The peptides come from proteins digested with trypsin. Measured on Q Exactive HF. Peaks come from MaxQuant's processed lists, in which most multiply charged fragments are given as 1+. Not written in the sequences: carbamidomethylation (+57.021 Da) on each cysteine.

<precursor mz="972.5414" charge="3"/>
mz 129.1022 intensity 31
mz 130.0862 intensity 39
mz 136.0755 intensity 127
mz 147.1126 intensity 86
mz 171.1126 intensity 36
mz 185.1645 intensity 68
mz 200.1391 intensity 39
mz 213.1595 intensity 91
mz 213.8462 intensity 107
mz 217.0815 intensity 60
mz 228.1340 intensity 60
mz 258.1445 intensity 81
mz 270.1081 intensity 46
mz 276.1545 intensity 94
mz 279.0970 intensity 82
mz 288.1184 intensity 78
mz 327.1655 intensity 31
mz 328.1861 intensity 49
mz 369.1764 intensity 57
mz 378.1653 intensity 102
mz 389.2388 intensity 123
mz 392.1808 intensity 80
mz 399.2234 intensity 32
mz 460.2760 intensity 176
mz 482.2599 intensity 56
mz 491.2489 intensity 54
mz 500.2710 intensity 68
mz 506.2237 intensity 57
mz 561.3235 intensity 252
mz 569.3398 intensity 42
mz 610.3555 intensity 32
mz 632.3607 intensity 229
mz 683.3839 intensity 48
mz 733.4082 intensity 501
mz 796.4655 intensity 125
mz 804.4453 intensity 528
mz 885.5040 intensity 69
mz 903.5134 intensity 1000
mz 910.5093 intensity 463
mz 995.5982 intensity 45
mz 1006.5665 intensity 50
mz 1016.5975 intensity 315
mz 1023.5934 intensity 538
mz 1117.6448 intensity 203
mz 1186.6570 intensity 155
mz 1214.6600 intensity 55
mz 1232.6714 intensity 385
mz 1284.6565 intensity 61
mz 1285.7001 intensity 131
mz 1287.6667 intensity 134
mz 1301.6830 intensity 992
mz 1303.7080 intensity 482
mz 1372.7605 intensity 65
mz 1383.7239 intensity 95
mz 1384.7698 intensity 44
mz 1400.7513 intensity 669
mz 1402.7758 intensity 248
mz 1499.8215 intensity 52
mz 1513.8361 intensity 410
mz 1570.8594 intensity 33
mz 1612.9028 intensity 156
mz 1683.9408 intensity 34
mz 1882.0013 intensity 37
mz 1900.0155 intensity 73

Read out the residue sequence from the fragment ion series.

Precursor m/z 972.5414, charge 3+, neutral mass 2914.602 Da.

y ions: C-terminus first, starting mass water plus a proton (19.018):
y1 147.1126: +128.0948 = K
y2 276.1545: +129.0419 = E
y3 389.2388: +113.0843 = L/I
y4 460.2760: +71.0372 = A
y5 561.3235: +101.0475 = T
y6 632.3607: +71.0372 = A
y7 733.4082: +101.0475 = T
y8 804.4453: +71.0371 = A
y9 903.5134: +99.0681 = V
y10 1016.5975: +113.0841 = L/I
y11 1117.6448: +101.0473 = T
y12 1232.6714: +115.0266 = D
y13 1303.7080: +71.0366 = A
y14 1402.7758: +99.0678 = V
Mass difference, last y ion to MH+: 1512.83 = an unassigned stretch

b ladder from the N-terminus, baseline proton = 1.007:
b? 569.3398: +568.3325 = an unassigned stretch
b? 683.3839: +114.0441 = N
b? 796.4655: +113.0816 = L/I
b? 910.5093: +114.0438 = N
b? 1023.5934: +113.0841 = L/I
b? 1186.6570: +163.0636 = Y
b? 1301.6830: +115.0260 = D
b? 1400.7513: +99.0683 = V
b? 1513.8361: +113.0848 = L/I
b? 1612.9028: +99.0667 = V
b? 1683.9408: +71.0380 = A
b? 1900.0155: +216.0747 = a gap consistent with D + T, or E + S

These singly charged ions give only part of the sequence: <gap 568.3325>NLNLYDVLVADTLVATATALEK. Read L as L or I.

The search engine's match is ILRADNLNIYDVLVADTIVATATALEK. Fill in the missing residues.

ILRAD accounts for the 568.3325 gap (calc. 568.333).
Its calculated mass is 2914.602 Da, and the precursor gives 2914.602.

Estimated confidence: 0.99
Marked peaks: y1-H2O 129.10, y1-NH3 130.09, imm. Y 136.08, y1 147.11, internal VA 171.11, internal VL-CO 185.16, internal NL-CO 200.14, internal VL 213.16, internal DT 217.08, internal NL 228.13, y2-H2O 258.14, internal ADT-H2O 270.11, y2 276.15, internal YD 279.10, internal ADT 288.12, internal DVL 328.19, internal YDV 378.17, y3 389.24, internal IYD 392.18, internal LVAD 399.22, y4 460.28, internal IYDV 491.25, internal NIYD 506.22, y5 561.32, b5 569.34, y6 632.36, b6 683.38, y7 733.41, b7 796.47, y8 804.45, y9-H2O 885.50, y9 903.51, b8 910.51, a9 995.60, b9-NH3 1006.57, y10 1016.60, b9 1023.59, y11 1117.64, b10 1186.66, y12-H2O 1214.66, y12 1232.67, b11-NH3 1284.66, y13-H2O 1285.70, b11 1301.68, y13 1303.71, a12 1372.76, b12-NH3 1383.72, y14-H2O 1384.77, b12 1400.75, y14 1402.78, b13 1513.84, b14 1612.90, b15 1683.94, b17-H2O 1882.00, b17 1900.02